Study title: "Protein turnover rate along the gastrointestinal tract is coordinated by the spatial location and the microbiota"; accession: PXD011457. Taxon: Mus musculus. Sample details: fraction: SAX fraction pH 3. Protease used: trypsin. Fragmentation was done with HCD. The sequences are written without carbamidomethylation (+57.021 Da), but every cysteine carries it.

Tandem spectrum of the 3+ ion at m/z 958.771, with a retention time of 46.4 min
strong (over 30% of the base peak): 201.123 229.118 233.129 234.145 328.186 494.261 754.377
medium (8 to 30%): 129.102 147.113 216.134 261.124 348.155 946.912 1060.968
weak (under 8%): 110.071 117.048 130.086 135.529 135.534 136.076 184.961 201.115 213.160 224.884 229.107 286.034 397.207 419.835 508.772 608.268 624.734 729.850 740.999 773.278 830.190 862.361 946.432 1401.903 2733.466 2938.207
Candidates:
1. DIVLNGHEDEHRESTWSDPYPYSK, 90%
Elemental formula: C126H180N34O44; Cleavages seen: 7 of 23; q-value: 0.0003; Protein match: 3 beta-hydroxysteroid dehydrogenase/Delta 5-->4-isomerase type 3 (Hsd3b3, P26150); Position in protein: 136-159; Species: Mus musculus; Precursor neutral mass: 2873.291 Da; Order taken from the database: D1-I2, L4-D18, P19-Y20
Peak assignments:
147.113 → y1
234.145 → y2
397.207 → y3
494.261 → y4
754.377 → y6
229.118 → b2
328.186 → b3
1060.968 → b18++
129.102 → y1-H2O
130.086 → y1-NH3
216.134 → y2-H2O
201.123 → a2
213.160 → IV internal
233.129 → PY-CO internal
261.124 → PY internal
348.155 → PYS internal
608.268 → PYPYS internal
110.071 → H immonium
136.076 → Y immonium